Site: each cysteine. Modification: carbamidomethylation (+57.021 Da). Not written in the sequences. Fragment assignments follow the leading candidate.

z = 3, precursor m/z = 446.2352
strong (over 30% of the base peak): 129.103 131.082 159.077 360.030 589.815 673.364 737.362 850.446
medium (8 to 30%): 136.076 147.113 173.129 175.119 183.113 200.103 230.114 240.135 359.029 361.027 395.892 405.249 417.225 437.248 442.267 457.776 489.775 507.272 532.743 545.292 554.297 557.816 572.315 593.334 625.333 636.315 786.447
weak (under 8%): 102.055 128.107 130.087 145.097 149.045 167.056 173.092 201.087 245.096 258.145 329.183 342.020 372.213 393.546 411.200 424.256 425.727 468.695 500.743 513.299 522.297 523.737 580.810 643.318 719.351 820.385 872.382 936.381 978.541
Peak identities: 175.12: y1 +R, 507.27: y4 +GM(ox)K, 636.32: y5 +E, 737.36: y6 +T, 850.45: y7 +I, 425.73: y7²⁺, 978.54: y8 +K, 489.78: y8²⁺, 554.30: y9²⁺ +E, 589.82: y10²⁺ +A, 393.55: y10³⁺, 625.33: y11²⁺ +A, 417.23: y11³⁺, 159.08: b2 +SA, 230.11: b3 +A, 572.32: y5-CH4SO, 673.36: y6-CH4SO, 719.35: y6-H2O, 786.45: y7-CH4SO, 457.78: y8-CH4SO²⁺, 522.30: y9-CH4SO²⁺, 545.29: y9-H2O²⁺, 557.82: y10-CH4SO²⁺, 580.81: y10-H2O²⁺, 593.33: y11-CH4SO²⁺, 131.08: a2, 173.09: int. AE-CO, 201.09: int. AE, 240.14: int. EK-H2O, 258.15: int. EK, 329.18: int. AEK, 442.27: int. AEKI, 102.06: immonium E
Best candidate: SAAEKITEGM(ox)KR
Estimated confidence: almost certain, 99%
Calculated monoisotopic mass: 1335.6816 Da; Error: +1.6 ppm; Explained intensity: 63%; Cleavages seen: 9 of 11; Observed mass: 1335.684 Da; Stretches of unproven order: G9-K11

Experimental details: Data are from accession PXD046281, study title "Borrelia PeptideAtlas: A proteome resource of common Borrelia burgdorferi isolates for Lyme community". Biological source: Borreliella burgdorferi. Experimental condition: run type: fraction series; strain: B31-5A4; extract: total proteome, high pH reversed-phase fractionation; fraction: fraction 3.